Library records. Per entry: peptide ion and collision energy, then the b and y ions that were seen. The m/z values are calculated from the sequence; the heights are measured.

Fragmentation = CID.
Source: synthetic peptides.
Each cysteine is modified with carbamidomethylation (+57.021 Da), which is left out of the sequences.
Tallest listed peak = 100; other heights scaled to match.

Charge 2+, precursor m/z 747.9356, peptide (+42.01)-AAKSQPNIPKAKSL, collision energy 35
(219.134, 1) y2+
(313.187, 5) b3+
(347.229, 7) y3+
(400.219, 6) b4+
(418.266, 11) y4+
(426.732, 6) b8++
(435.774, 2) y8++
(475.259, 2) b9++
(484.300, 5) y9++
(528.278, 22) b5+
(539.306, 3) b10++
(546.361, 6) y5+
(548.330, 3) y10++
(574.825, 10) b11++
(591.846, 4) y11++
(625.330, 10) b6+
(638.872, 62) b12++
(643.414, 100) y6+
(655.893, 17) y12++
(682.388, 25) b13++
(691.412, 37) y13++
(739.373, 43) b7+
(756.498, 4) y7+
(852.457, 39) b8+
(870.541, 4) y8+
(949.510, 6) b9+
(967.594, 78) y9+
(1077.605, 11) b10+
(1095.652, 4) y10+
(1148.642, 10) b11+
(1182.684, 30) y11+
(1310.779, 1) y12+

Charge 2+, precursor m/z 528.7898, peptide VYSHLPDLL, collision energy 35
(245.186, 11) y2+
(263.139, 13) b2+
(350.171, 2) b3+
(360.213, 1) y3+
(397.724, 2) y7++
(406.701, 10) b7++
(457.266, 29) y4+
(463.243, 100) b8++
(479.256, 3) y8++
(487.230, 4) b4+
(570.350, 5) y5+
(600.314, 33) b5+
(697.367, 4) b6+
(707.409, 2) y6+
(794.441, 49) y7+
(812.394, 30) b7+
(925.478, 78) b8+
(957.504, 4) y8+

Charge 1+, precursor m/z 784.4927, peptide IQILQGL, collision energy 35
(242.150, 20) b2+
(317.182, 12) y3+
(355.234, 64) b3+
(430.266, 24) y4+
(468.318, 52) b4+
(543.350, 37) y5+
(596.377, 100) b5+
(653.398, 58) b6+
(671.409, 4) y6+

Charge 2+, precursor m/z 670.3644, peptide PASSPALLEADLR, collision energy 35
(256.129, 6) b3+
(288.203, 50) y2+
(343.161, 13) b4+
(403.230, 4) y3+
(440.214, 2) b5+
(474.267, 11) y4+
(499.287, 6) y9++
(511.251, 4) b6+
(542.803, 2) y10++
(586.320, 2) y11++
(603.310, 26) y5+
(621.838, 2) y12++
(624.335, 10) b7+
(716.394, 29) y6+
(737.419, 9) b8+
(829.478, 14) y7+
(866.462, 8) b9+
(900.515, 9) y8+
(937.499, 3) b10+
(997.568, 100) y9+
(1052.526, 54) b11+
(1084.600, 17) y10+
(1165.610, 2) b12+
(1171.632, 39) y11+
(1242.669, 6) y12+